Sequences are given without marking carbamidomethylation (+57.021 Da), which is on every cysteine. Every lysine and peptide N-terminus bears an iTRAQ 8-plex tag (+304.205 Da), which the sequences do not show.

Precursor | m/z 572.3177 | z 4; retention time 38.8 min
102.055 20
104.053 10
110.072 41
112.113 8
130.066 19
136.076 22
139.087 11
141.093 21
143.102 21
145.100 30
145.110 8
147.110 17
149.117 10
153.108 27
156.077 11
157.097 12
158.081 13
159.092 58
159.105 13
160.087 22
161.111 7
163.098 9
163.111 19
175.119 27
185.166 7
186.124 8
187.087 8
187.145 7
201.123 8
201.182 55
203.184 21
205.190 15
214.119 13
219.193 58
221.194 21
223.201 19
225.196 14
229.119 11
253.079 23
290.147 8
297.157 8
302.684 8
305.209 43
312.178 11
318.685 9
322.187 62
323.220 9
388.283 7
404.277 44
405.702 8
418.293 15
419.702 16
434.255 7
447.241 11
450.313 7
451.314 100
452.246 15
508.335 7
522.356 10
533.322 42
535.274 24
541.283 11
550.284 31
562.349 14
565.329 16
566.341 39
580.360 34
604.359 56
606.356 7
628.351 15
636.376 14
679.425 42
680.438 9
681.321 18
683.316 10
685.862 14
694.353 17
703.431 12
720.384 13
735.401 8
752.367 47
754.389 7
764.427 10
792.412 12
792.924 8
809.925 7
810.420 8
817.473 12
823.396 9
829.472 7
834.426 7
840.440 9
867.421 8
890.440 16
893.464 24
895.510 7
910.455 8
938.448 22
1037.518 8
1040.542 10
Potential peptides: {"VEAVNVDKEGSIDFR": 0.99}
Chemical formula: C86[13C]14H164N26[15N]2O32
Precursor mass error: -2.6 ppm
Explained intensity: 19%
Backbone bonds with an ion: 11 of 14
Source protein: Glycine cleavage system P protein (C7M84_016558, A0A3R7MMD6)
Protein's organism: Penaeus vannamei
Neutral mass: 2285.242 Da
Matched peaks:
- 102.055: immonium E
- 175.119: y1
- 322.187: y2
- 404.277: b1
- 533.322: b2
- 604.359: b3
- 628.351: y8 2+
- 685.862: y9 2+
- 694.353: y6
- 703.431: b4
- 735.401: y10 2+
- 792.412: y11 2+
- 817.473: b5
- 823.396: y7

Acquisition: The sample under study is from Penaeus vannamei. Sample conditions: material: hepatopancreas; treatment: white spot syndrome virus infection; time: 12 h post infection. Peptides were produced with trypsin as the protease. Acquisition was done on Q Exactive HF.